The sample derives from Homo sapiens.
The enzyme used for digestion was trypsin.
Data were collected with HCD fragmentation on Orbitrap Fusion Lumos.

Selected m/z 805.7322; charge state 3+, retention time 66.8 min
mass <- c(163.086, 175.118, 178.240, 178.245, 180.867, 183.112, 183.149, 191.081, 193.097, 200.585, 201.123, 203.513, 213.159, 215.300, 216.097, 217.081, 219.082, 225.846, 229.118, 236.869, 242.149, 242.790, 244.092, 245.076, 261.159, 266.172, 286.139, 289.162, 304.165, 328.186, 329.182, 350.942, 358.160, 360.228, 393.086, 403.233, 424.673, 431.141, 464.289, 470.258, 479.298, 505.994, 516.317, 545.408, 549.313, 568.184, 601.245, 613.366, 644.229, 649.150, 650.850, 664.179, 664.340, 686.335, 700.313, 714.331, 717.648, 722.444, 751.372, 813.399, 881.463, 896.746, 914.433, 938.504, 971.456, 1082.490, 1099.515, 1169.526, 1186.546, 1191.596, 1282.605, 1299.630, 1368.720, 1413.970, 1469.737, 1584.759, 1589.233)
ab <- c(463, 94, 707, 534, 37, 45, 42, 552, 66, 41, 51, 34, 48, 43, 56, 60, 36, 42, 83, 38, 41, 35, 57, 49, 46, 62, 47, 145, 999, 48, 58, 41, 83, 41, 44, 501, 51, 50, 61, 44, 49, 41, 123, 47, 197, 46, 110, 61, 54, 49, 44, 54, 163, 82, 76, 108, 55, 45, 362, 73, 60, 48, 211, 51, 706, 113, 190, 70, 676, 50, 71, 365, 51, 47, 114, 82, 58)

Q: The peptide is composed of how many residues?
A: 21 residues.

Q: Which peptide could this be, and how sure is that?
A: (+43.01)-FLVLDEADGLLSQGYSDFINR
Confidence: 0.90

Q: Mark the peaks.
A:
m/z 304.165: b2
m/z 971.456: y8
m/z 1186.546: y10
m/z 191.081: b1
m/z 403.233: b3
m/z 163.086: a1
m/z 1299.630: y11
m/z 751.372: y6
m/z 914.433: y7
m/z 549.313: y4
m/z 1099.515: y9
m/z 664.340: y5
m/z 289.162: y2
m/z 516.317: b4
m/z 1469.737: y13
m/z 1082.490: y9-17
m/z 175.118: y1
m/z 358.160: internal LDE
m/z 229.118: internal LD
m/z 1584.759: y14
m/z 1282.605: y11-17
m/z 1169.526: y10-17
m/z 217.081: internal DE-28
m/z 329.182: internal LSQ
m/z 244.092: internal ADG
m/z 216.097: internal SQ
m/z 201.123: internal LS
m/z 431.141: internal DEAD
m/z 245.076: internal DE
m/z 328.186: internal VLD
m/z 213.159: internal LV
m/z 286.139: internal DGL
m/z 261.159: internal FI
m/z 183.112: internal LS-18

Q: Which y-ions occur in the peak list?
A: y1, y2, y4, y5, y6, y7, y8, y9, y10, y11, y13 and y14.

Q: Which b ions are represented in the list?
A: b1, b2, b3 and b4.